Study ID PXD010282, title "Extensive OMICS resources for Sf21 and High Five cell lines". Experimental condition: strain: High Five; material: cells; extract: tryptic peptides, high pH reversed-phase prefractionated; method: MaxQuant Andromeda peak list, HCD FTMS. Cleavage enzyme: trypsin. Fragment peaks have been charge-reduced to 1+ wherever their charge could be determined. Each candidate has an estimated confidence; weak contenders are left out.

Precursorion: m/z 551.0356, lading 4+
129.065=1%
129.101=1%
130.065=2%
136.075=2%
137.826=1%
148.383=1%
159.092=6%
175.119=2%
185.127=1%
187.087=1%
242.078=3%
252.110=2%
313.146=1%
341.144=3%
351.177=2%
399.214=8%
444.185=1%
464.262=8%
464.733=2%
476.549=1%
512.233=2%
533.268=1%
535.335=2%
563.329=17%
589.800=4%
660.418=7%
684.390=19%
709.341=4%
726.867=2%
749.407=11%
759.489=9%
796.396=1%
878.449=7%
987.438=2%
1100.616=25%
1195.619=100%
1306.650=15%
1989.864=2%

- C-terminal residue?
  Arginine, R.

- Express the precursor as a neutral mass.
  Evaluating 4 × (m/z − 1.00728) gives 2200.113 Da.

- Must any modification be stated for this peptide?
  No.

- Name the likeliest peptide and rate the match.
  {"GGHVLVWEQPGLEDQRPGAR": "99%"}

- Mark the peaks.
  {"129.065": "internal-GA", "159.092": "Imm-W", "175.119": "y1", "252.110": "b3", "351.177": "b4", "399.214": "y11^3", "444.185": "internal-WEQ", "464.262": "b5", "464.733": "y8^2", "512.233": "internal-PGLED", "535.335": "a6", "563.329": "b6", "589.800": "y11-NH3^2", "684.390": "y6", "726.867": "y13^2", "749.407": "b7", "878.449": "b8", "1195.619": "y11", "1306.650": "y12-NH3"}

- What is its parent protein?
  Putative inorganic phosphate cotransporter (LOC113498816, A0A7E5W292, Trichoplusia ni), residues 7 to 26.

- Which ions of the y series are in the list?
  y1, y6, y8, y11 and y13.